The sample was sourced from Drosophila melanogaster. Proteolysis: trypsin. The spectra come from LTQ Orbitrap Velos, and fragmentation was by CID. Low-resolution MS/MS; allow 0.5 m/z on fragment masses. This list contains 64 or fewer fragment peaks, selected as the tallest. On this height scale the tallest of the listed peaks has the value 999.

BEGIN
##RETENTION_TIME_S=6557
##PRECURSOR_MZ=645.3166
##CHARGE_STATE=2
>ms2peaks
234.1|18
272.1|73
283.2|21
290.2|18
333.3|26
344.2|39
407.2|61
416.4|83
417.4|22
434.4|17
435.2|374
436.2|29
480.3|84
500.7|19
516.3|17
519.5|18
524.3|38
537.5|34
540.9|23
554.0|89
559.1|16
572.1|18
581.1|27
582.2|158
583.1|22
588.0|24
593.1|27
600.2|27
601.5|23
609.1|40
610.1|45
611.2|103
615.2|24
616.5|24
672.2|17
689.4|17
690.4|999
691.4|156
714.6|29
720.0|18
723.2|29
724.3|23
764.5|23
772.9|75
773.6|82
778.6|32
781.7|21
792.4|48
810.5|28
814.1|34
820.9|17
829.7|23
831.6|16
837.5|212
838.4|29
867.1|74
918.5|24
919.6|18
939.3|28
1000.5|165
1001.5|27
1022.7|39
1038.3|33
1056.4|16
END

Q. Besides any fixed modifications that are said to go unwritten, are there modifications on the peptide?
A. Yes, it is modified: carbamidomethylation on C2.

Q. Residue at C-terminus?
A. Lysine [K].

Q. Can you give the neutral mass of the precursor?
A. Neutral mass = 2 × (m/z − 1.00728) = 1288.619 Da.

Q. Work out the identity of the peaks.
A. y2 234.1, y3 333.3, y4 480.3, y6 690.4, y7 837.5, y8 1000.5, b4 600.2, b6 810.5, b2-H2O 272.1, b3-H2O 435.2, b4-H2O 582.2, b6-H2O 792.4, b7-H2O 939.3, b8-H2O 1038.3, b3-H2O isotope 436.2, b4-H2O isotope 583.1, y6 isotope 691.4, y7 isotope 838.4, y8 isotope 1001.5

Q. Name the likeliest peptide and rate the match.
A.
1. EC[Carbamidomethyl]YFPIFVSK (very high, 99%)

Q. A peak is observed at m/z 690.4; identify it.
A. For m/z 690.4, the assignment is y6: the last 6 residues (PIFVSK), charge 1+.

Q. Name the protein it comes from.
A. Bifunctional glutamate/proline--tRNA ligase (GluProRS, P28668), residues 1276 to 1285 (shared; other genes: 1).

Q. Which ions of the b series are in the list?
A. b4 and b6.

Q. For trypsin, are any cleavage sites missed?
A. No missed cleavages.